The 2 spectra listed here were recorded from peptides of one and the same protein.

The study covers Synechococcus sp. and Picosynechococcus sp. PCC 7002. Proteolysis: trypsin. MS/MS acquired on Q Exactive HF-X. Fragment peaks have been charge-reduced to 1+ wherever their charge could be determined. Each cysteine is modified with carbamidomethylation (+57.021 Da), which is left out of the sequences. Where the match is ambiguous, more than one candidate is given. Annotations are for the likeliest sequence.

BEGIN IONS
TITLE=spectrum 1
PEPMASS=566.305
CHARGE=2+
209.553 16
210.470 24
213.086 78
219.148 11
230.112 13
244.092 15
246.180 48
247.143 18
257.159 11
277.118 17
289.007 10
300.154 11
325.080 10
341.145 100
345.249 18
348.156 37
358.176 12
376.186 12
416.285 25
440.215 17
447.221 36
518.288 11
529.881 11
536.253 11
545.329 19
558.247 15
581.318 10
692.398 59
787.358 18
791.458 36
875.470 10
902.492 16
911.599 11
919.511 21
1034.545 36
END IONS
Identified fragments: y2 +VK 246.180, y3 +V 345.249, y4 +A 416.285, y5 +E 545.329, y6 +F 692.398, y7 +V 791.458, y8 +Q 919.511, y9 +D 1034.545, b2 +PD 213.086, b3 +Q 341.145, b4 +V 440.215, b7 +FEA 787.358, y8-NH3 902.492, int(VF-CO) 219.148, int(DQ) 244.092, int(VF) 247.143, int(FE) 277.118, int(EAV) 300.154, int(FEA) 348.156, int(VFE-H2O) 358.176, int(VFE) 376.186, int(VFEA) 447.221
Ranking:
1. PDQVFEAVVK: 0.99

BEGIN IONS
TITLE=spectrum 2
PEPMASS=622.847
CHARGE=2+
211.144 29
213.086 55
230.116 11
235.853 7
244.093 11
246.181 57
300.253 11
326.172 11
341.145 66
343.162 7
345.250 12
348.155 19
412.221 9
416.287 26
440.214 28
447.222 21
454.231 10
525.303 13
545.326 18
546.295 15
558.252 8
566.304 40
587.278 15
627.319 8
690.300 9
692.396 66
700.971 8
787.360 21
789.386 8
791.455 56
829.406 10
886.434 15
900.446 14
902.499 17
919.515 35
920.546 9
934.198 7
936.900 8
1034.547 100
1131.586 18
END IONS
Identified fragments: y2 +VK 246.181, y3 +V 345.250, y4 +A 416.287, y5 +E 545.326, y6 +F 692.396, y7 +V 791.455, y8 +Q 919.515, y9 +D 1034.547, y10 +P 1131.586, y10^2 566.304, b2 +LP 211.144, b3 +D 326.172, b4 +Q 454.231, b7 +VFE 829.406, b8 +A 900.446, y8-NH3 902.499, int(PD) 213.086, int(DQ) 244.093, int(PDQ) 341.145, int(DQV) 343.162, int(FEA) 348.155, int(PDQV) 440.214, int(VFEA) 447.222, int(PDQVF) 587.278
Ranking:
1. LPDQVFEAVVK: 0.99

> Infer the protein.
Cytochrome f (petA, P26293, Picosynechococcus sp.).

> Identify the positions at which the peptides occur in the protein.
LPDQVFEAVVK (81-91), PDQVFEAVVK (82-91).

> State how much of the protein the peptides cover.
Residues covered: 11; residues in the protein: 325; coverage: 3%.